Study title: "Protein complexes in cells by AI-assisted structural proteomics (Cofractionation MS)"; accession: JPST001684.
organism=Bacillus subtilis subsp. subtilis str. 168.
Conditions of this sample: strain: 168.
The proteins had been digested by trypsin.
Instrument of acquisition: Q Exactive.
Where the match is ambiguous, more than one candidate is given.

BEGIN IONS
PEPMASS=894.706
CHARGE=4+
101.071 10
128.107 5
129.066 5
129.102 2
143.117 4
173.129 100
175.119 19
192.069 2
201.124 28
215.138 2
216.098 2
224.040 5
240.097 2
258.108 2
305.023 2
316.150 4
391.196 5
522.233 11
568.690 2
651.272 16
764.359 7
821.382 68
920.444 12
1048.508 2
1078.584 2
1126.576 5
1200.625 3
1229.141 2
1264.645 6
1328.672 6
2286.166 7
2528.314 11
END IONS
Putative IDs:
1. TVDADYVLITVGRRPNTDELGLEQVGIEMTDR | 0.90
Modified residues: none
Monoisotopic mass: 3574.7937 Da
Explained intensity: 89%
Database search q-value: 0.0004
Protein match: Dihydrolipoyl dehydrogenase (pdhD, P21880)
Residues: 263-294
Taxon: Bacillus subtilis
Precursor neutral mass: 3574.795 Da
Assignments:
  101.071 imm(Q)
  173.129 a2
  175.119 y1
  201.124 b2
  215.138 internal IT
  216.098 internal NT
  240.097 internal EQ-18
  258.108 internal EQ
  316.150 b3
  391.196 y3
  522.233 y4
  651.272 y5
  764.359 b7
  821.382 y7
  920.444 y8
  1048.508 y9
  1264.645 b23^2
  1328.672 b24^2
  2286.166 b21
  2528.314 b23